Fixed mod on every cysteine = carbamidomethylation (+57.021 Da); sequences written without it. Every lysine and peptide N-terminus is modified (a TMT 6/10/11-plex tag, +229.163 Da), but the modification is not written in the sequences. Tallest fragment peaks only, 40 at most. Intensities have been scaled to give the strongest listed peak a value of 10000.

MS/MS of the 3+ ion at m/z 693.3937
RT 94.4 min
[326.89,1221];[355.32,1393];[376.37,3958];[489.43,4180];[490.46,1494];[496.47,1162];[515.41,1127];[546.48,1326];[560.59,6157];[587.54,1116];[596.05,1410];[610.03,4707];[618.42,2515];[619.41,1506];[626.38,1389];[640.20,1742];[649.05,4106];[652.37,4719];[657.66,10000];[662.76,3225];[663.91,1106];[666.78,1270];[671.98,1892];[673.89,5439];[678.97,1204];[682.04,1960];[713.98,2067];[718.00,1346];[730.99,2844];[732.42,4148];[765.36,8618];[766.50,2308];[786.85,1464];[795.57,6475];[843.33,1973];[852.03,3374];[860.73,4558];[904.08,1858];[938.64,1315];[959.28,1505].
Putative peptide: N[+0.9840]GLHLPEQVQNEIK, probable, 95%
Mods: deamidation on N1 | Elemental formula: C86[13C]8H154N22[15N]2O28 | Theoretical neutral mass: 2077.1573 Da | Bond coverage: 10 of 13
Peak identities:
[326.89,1221] b4++;[355.32,1393] unassigned;[376.37,3958] y1+;[489.43,4180] y2+;[490.46,1494] y2+ M+1;[496.47,1162] b7++;[515.41,1127] b3+;[546.48,1326] unassigned;[560.59,6157] b8++;[587.54,1116] unassigned;[596.05,1410] unassigned;[610.03,4707] b9++;[618.42,2515] y3+;[619.41,1506] unassigned;[626.38,1389] unassigned;[640.20,1742] unassigned;[649.05,4106] unassigned;[652.37,4719] b4+;[657.66,10000] y9++;[662.76,3225] unassigned;[663.91,1106] unassigned;[666.78,1270] unassigned;[671.98,1892] unassigned;[673.89,5439] b10++;[678.97,1204] unassigned;[682.04,1960] unassigned;[713.98,2067] y10++;[718.00,1346] unassigned;[730.99,2844] b11++;[732.42,4148] y4+;[765.36,8618] b5+;[766.50,2308] b5+ M+1;[786.85,1464] unassigned;[795.57,6475] b12++;[843.33,1973] unassigned;[852.03,3374] b13++;[860.73,4558] y5+;[904.08,1858] unassigned;[938.64,1315] unassigned;[959.28,1505] unassigned.

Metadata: Origin (species): Homo sapiens. Sample conditions: run type: fraction series; material: hiPSC-derived pancreatic endocrine cells and adult pancreatic islets (mixed in TMT pool); extract: basic pH reversed-phase peptide fraction. The enzyme used for digestion was trypsin. Mass spectrometer Orbitrap Fusion, fragmentation CID. Low-resolution MS/MS; allow 0.5 m/z on fragment masses.